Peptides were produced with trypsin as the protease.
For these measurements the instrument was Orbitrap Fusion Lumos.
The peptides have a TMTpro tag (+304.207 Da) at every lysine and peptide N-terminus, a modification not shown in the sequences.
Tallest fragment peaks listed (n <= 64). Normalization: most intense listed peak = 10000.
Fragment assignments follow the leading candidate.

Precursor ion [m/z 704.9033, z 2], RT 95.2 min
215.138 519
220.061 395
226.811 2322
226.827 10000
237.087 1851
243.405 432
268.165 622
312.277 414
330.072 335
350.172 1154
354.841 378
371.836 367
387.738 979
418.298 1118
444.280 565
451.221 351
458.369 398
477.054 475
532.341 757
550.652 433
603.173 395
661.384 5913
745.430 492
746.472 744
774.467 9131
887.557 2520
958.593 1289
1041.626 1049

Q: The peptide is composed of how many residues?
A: 10 residues in total.

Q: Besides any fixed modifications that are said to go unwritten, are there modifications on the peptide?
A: Yes. Mods: dioxidation on W10.

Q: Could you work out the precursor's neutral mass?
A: The calculation (m/z − 1.00728) × 2 returns 1407.792 Da.

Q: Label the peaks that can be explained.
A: [(237.087, "y1 +W[+31.9898]"), (350.172, "y2 +L"), (451.221, "y3 +T"), (418.298, "b1 +L"), (532.341, "b3 +GG"), (661.384, "b4 +E"), (774.467, "b5 +L"), (887.557, "b6 +L"), (958.593, "b7 +A"), (1041.626, "b8-H2O"), (746.472, "a5"), (215.138, "int(TL)")]

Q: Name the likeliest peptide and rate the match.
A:
* LGGELLATLW[+31.9898] (prob. 85%)